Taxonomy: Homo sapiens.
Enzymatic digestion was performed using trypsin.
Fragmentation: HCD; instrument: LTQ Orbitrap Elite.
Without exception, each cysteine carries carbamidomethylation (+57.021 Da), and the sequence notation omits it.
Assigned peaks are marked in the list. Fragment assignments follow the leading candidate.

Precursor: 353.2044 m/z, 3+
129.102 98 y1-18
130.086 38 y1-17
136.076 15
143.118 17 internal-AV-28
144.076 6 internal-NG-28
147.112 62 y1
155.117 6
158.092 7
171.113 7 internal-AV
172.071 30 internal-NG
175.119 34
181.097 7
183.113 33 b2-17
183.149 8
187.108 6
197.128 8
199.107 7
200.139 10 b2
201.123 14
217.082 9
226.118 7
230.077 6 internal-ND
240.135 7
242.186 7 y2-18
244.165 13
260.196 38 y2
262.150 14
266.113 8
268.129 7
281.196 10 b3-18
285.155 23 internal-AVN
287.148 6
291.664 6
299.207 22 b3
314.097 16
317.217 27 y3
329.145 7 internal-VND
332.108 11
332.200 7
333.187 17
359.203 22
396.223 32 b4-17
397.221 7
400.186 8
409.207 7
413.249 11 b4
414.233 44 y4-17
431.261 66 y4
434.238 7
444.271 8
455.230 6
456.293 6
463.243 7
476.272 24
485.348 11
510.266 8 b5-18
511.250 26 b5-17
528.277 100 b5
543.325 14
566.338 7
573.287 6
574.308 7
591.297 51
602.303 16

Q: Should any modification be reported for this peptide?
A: No reportable modification.

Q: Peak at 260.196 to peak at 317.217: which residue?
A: The gap is 57.021, which matches glycine (G), residue mass 57.021.

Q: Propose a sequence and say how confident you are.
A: KAVNDVNGLK (confident, 99%)

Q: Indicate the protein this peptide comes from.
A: Probable rRNA-processing protein EBP2 (EBNA1BP2, Q99848), residues 45 to 54.

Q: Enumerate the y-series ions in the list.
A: y1, y2, y3 and y4.

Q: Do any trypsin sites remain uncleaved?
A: Total missed: 1 (after K1).

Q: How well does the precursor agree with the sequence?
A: Since the calculated m/z is 353.2049, the error works out to -1.3 ppm.